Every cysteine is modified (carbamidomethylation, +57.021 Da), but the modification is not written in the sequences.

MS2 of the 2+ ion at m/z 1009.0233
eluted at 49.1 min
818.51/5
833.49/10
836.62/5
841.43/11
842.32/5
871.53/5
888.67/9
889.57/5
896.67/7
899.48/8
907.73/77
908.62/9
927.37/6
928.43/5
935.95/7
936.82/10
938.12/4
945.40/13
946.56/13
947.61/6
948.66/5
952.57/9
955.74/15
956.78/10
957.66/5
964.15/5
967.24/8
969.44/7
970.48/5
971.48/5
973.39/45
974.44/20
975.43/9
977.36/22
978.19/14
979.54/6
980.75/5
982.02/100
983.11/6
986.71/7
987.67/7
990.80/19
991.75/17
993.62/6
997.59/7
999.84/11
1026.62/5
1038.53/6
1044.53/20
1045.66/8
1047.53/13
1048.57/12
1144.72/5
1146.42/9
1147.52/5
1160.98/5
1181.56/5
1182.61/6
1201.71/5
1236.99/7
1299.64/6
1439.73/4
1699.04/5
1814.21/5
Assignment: KLYGVQFHPEVGLTEN[+0.9840]GK
Certainty: 0.85
Chemical formula: C92H141N23O28 | Calculated mass: 2016.0316 Da | Mass error: +0.2 ppm | Explained intensity: 31% | Bond coverage: 5 of 17 | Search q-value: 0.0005 | Protein's organism: Mus musculus
Assigned peaks: b7 at 836.62, y16 2+ at 888.67, b16 2+ at 907.73, a8 or y17 2+ at 945.40, b8 at 973.39, b8 iso1 at 974.44, prec-H2O 2+ at 999.84, y10-H2O at 1026.62, y10 at 1044.53, y10 iso1 at 1045.66, b10-NH3 at 1182.61, y13-NH3 at 1439.73, b15 at 1699.04

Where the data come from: Sample organism: Mus musculus. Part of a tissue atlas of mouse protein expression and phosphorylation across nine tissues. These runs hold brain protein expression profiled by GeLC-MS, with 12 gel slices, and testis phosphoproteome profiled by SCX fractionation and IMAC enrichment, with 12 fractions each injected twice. Conditions of this sample: run type: fraction series; material: brain; extract: whole proteome, in-gel tryptic digest; fraction: 6. The digest was prepared with trypsin. Tandem mass spectra were obtained on LTQ Orbitrap by means of CID fragmentation. Fragment m/z values are accurate only to about 0.5.